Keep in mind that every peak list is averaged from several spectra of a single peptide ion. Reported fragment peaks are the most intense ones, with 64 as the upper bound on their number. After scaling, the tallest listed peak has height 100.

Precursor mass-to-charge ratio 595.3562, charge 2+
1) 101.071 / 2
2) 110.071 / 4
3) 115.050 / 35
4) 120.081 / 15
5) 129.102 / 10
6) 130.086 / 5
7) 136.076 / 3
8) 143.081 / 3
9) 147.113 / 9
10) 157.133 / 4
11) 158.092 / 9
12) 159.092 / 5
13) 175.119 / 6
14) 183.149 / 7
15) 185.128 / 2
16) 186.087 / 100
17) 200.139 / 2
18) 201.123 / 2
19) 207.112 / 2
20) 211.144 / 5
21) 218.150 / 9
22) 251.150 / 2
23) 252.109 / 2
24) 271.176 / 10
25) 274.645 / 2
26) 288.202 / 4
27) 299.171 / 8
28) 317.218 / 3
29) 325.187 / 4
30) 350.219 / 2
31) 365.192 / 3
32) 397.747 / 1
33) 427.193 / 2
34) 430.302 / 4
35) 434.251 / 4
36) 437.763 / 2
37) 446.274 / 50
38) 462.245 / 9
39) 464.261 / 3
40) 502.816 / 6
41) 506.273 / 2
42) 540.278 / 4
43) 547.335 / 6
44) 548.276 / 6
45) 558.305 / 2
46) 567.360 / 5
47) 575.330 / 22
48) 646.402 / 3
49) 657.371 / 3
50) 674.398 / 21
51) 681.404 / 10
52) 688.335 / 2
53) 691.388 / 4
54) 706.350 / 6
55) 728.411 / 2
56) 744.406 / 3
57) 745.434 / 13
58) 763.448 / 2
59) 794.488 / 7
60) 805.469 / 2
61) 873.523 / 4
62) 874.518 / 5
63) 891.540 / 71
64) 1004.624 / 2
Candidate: [+43.0058]-AALPLNHLVAK (firm)
Formula: C54H92N16O14; Theoretical neutral mass: 1188.6979 Da; Share of listed intensity explained: 81%
Fragment ions: 147.11 y1, 218.15 y2, 317.22 y3, 430.30 y4, 567.36 y5, 681.40 y6, 794.49 y7, 397.75 y7^2+, 891.54 y8, 446.27 y8^2+, 1004.62 y9, 502.82 y9^2+, 115.05 b1, 186.09 b2, 299.17 b3, 129.10 y1-18, 130.09 y1-17, 200.14 y2-18, 201.12 y2-17, 874.52 y8-17, 437.76 y8-17^2+, 158.09 a2, 271.18 a3, 157.13 internal-AL-28, 183.15 internal-LP-28, 185.13 internal-AL, 211.14 internal-LP, 251.15 internal-HL, 252.11 internal-NH, 325.19 internal-PLN, 350.22 internal-HLV, 365.19 internal-LNH, 462.25 internal-PLNH, 464.26 internal-NHLV, 575.33 internal-PLNHL, 674.40 internal-PLNHLV, 110.07 imm. H

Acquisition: Sample origin: Escherichia coli. For these spectra the fragmentation method was HCD.